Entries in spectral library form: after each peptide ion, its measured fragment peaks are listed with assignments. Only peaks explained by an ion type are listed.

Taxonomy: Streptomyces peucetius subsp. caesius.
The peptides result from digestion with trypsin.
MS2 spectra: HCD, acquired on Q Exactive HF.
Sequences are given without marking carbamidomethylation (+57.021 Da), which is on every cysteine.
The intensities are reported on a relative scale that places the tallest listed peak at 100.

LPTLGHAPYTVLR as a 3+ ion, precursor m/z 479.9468
#1 748.437|100 y6
#2 175.119|89 y1
#3 110.072|46 imm H
#4 136.076|41 imm Y
#5 819.475|37 y7
#6 288.203|37 y2
#7 488.321|34 y4
#8 183.150|28 a2
#9 651.387|23 y5
#10 474.264|21 prec-NH3^3+
#11 506.274|17 int. PTLGH
#12 158.092|17 y1-NH3
#13 211.144|15 b2
#14 308.171|14 int. LGH
#15 469.222|14 int. HAPY
#16 731.420|14 y6-NH3
#17 1013.545|13 y9
#18 266.125|12 int. GHA
#19 614.347|12 y11^2+
#20 374.723|12 y6^2+
#21 577.312|11 int. PTLGHA
Estimated probability: 0.99

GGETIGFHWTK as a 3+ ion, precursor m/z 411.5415
#1 86.097|100 imm L/I
#2 187.144|68 int. TI-CO
#3 102.055|34 imm E
#4 775.386|32 y6
#5 115.051|29 b2
#6 87.056|26 a2
#7 342.156|23 int. GFH
#8 120.081|22 imm F
#9 129.102|21 y1-H2O
#10 110.072|20 imm H
#11 388.198|18 y6^2+
#12 434.240|17 y3
#13 324.145|16 int. HW
#14 147.113|15 y1
#15 130.086|14 y1-NH3
#16 571.298|14 y4
#17 159.076|11 int. GE-CO
#18 143.118|8 int. IG-CO
#19 215.139|8 int. TI
#20 197.128|7 int. TI-H2O
#21 187.071|7 int. GE
#22 159.092|6 imm W
#23 248.161|6 y2
#24 213.087|6 int. ET-H2O
#25 286.153|6 y4^2+
#26 718.370|4 y5
#27 171.112|4 int. IG
#28 528.232|4 int. GFHW
#29 244.092|3 b3
#30 231.096|3 int. ET
Estimated probability: 0.99

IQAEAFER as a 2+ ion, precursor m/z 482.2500
#1 86.097|100 imm L/I
#2 722.346|44 y6
#3 175.119|17 y1
#4 522.266|15 y4
#5 416.701|15 y7-H2O^2+
#6 242.151|14 b2
#7 651.311|10 y5
#8 833.384|7 y7-NH3
#9 102.056|7 imm E
#10 225.123|6 b2-NH3
#11 84.045|6 imm E-H2O
#12 451.232|5 y3
#13 304.164|3 y2
#14 101.071|3 imm Q
#15 850.407|3 y7
#16 120.081|3 imm F
#17 158.093|2 y1-NH3
#18 633.306|2 y5-H2O
#19 112.088|2 imm R-NH3
#20 705.327|2 y6-NH3
Estimated probability: 0.99